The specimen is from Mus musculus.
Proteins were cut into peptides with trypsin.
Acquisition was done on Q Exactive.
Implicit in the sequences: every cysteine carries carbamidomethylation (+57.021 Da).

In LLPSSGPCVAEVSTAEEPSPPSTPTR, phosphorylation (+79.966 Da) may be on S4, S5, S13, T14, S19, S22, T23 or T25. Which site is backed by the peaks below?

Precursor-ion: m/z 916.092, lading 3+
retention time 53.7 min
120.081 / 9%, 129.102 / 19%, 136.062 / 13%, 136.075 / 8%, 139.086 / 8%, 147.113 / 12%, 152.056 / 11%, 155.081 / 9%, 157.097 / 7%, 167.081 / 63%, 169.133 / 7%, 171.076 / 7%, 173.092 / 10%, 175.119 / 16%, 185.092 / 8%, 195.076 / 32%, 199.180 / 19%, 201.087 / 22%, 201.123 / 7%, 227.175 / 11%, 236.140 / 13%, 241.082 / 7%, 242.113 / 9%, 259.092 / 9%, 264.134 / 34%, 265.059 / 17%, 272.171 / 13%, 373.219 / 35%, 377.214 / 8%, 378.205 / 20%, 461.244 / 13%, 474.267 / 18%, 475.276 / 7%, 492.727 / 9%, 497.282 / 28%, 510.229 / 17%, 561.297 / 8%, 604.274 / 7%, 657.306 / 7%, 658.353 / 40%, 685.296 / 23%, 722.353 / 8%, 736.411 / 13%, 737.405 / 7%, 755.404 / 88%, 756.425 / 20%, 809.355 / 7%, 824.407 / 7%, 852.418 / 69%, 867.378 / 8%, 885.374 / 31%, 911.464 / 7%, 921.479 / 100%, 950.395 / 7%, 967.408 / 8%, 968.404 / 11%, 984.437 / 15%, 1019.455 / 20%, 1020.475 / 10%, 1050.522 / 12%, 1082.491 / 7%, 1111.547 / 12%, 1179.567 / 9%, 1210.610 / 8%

S19 accounts for y7 2+ at 378.205, y6 at 658.353 and y7 at 755.404, which S22 cannot do. Agreement with y7 2+ at 378.205, y6 at 658.353 and y7 at 755.404 is found for S19 but not for T23. The observation of y9 2+ at 510.229 and y9 at 1019.455 is consistent with S19 and inconsistent with T14. LLPSSGPCVAEVSTAEEPS(+79.97)PPSTPTR, with S19 as the site.

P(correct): 0.99
Ion assignments:
* 921.48 = y9-H3PO4
* 755.40 = y7
* 167.08 = PS-H2O internal
* 658.35 = y6
* 373.22 = y3
* 201.09 = AE internal
* 378.21 = y7 2+
* 1019.46 = y9
* 199.18 = a2
* 474.27 = y4
* 510.23 = y9 2+
* 265.06 = PS(+79.97) internal
* 175.12 = y1
* 461.24 = y9-H3PO4 2+
* 1050.52 = y10-H3PO4
* 1111.55 = b11
* 227.18 = b2
* 173.09 = TA internal
* 259.09 = EE internal
* 242.11 = SGP internal
* 1179.57 = y11-H3PO4
* 155.08 = GP internal
* 1210.61 = b12
* 185.09 = PS internal
* 561.30 = y5
* 157.10 = PS-CO internal
* 911.46 = b9
* 241.08 = EE-H2O internal
* 809.36 = y15-H2O 2+